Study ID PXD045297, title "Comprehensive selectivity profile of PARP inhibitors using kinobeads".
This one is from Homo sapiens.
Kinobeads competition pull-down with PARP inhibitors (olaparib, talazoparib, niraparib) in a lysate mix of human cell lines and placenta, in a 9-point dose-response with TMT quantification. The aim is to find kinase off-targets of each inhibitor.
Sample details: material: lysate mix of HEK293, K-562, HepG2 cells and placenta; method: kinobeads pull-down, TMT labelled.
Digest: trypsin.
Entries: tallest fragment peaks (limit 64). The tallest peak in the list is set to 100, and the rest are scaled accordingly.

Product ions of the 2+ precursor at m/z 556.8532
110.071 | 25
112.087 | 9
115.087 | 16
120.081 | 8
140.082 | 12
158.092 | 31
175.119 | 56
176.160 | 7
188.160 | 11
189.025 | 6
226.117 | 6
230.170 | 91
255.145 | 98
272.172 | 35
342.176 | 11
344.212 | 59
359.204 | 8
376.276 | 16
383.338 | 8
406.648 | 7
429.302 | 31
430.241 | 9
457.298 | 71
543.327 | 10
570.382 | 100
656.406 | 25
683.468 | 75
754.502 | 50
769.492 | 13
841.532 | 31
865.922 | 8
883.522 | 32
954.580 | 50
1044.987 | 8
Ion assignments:
- 175.119: y1
- 272.172: y2
- 359.204: y3
- 430.241: y4
- 543.327: y5
- 656.406: y6
- 769.492: y7
- 344.212: b1
- 457.298: b2
- 570.382: b3
- 683.468: b4
- 754.502: b5
- 841.532: b6
- 158.092: y1-NH3
- 255.145: y2-NH3
- 342.176: y3-NH3
- 429.302: a2
- 112.087: R-NH3 immonium
- 230.170: cleaved tag
Best hit: [TMT6plex]-NLLLASPR (prob. 99%)
Chemical formula: C47[13C]4H90N13[15N]O13
Calculated monoisotopic mass: 1111.6916 Da
Share of listed intensity explained: 79%
Cleavages seen: 7 of 7
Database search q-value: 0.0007
Observed mass: 1111.692 Da